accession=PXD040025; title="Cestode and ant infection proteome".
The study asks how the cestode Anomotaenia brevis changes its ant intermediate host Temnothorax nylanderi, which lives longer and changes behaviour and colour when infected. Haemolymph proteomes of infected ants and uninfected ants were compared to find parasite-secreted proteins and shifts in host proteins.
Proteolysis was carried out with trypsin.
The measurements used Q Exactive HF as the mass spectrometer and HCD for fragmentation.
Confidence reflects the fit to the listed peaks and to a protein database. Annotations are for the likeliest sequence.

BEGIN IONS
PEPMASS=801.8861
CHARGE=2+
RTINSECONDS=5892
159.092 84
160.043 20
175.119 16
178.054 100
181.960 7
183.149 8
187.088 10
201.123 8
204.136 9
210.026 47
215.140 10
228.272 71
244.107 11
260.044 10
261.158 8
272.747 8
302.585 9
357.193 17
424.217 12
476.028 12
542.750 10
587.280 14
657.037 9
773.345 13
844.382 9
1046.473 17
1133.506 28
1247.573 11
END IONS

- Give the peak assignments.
  261.158  y2 +NK
424.217  y3 +Y
587.280  y4 +Y
773.345  y6 +GE
844.382  y7 +A
1046.473  y9 +AM
1133.506  y10 +S
357.193  b3 +LGW
159.092  W immonium

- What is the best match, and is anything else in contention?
  LGWLSAMAGEYYNK
Match confidence: 99%
Other contenders: -

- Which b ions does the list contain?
  b3.

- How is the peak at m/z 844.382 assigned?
  m/z 844.382 is y7: the last 7 residues (AGEYYNK), charge 1+.